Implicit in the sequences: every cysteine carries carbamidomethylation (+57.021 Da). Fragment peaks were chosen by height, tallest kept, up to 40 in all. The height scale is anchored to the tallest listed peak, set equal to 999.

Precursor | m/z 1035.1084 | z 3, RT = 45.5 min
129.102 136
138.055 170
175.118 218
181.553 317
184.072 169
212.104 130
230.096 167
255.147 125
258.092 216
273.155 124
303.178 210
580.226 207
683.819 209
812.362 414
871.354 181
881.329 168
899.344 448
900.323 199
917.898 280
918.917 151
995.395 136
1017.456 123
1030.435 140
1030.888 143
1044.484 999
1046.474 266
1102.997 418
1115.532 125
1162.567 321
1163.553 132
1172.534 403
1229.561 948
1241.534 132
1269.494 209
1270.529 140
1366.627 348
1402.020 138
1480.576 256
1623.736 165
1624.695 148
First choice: SGVGECGDHPCLPNPCHGGAPCQNLEAGR 0.90
Modifications: only the fixed ones; Molecular formula: C123H191N43O44S4; Mass error: +3.9 ppm; Intensity explained: 67%; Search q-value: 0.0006; Termini: one end was not made by the enzyme
Marked peaks: {"y_1": 175.12, "y_3": 303.18, "y_5^2+": 273.16, "y_9": 1044.48, "y_10": 1115.53, "y_11": 1172.53, "y_12": 1229.56, "y_13": 1366.63, "y_13^2+": 683.82, "y_15": 1623.74, "y_15^2+": 812.36, "y_17^2+": 917.90, "y_20^2+": 1103.00, "b_9": 899.34, "b_12": 1269.49, "b_14": 1480.58, "b_9-H2O": 881.33, "int. PN": 212.10, "int. PC-CO": 230.10, "int. PC": 258.09, "int. PCHGGA": 580.23}

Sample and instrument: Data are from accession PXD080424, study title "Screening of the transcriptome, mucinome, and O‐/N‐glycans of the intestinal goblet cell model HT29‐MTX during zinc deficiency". The origin of the sample is Homo sapiens. The proteins underwent trypsin digestion. Spectra from Orbitrap Eclipse, fragmentation method HCD.